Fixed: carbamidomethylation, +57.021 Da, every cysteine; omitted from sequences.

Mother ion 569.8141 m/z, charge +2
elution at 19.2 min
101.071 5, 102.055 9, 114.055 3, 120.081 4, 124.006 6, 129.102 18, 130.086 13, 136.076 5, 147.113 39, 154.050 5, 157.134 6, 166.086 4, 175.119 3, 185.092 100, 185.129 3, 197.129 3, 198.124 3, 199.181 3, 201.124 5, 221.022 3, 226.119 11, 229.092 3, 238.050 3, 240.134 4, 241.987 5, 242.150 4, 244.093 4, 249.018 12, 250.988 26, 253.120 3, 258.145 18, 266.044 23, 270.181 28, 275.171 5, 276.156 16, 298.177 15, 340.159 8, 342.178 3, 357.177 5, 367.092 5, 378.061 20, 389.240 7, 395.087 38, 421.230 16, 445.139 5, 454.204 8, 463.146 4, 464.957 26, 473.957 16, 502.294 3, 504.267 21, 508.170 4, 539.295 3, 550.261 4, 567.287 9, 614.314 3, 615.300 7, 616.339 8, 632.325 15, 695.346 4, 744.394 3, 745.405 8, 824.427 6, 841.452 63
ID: [+42.0106]-AALPQNNLQK [99%]
Modifications: acetylation on the N-terminus
Molecular formula: C49H83N15O16
Theoretical neutral mass: 1137.6142 Da
Mass error: -0.5 ppm
Explained intensity: 55%
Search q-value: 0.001
Precursor neutral mass: 1137.614 Da
Order not shown by the fragments: N7-L8
Annotation:
ion	m/z
y1	147.11
y2	275.17
y4	502.29
y5	616.34
y6	744.39
y7	841.45
y7(2+)	421.23
b1	114.06
b2	185.09
b3	298.18
y1-H2O	129.10
y1-NH3	130.09
y2-NH3	258.15
y7-NH3	824.43
a3	270.18
internal AL-CO	157.13
internal AL	185.13
internal PQ-CO	198.12
internal PQ	226.12
internal NN	229.09
internal LQ	242.15
internal PQN	340.16
internal NNL	342.18
internal PQNN	454.20
internal PQNNL	567.29
internal PQNNLQ	695.35
imm(Q)	101.07

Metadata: Organism of origin: Xenopus laevis. Sample conditions: material: egg extract replicating chromatin; fraction: band 05. The sample was digested using trypsin. The experiment used Orbitrap Fusion Lumos as its mass spectrometer.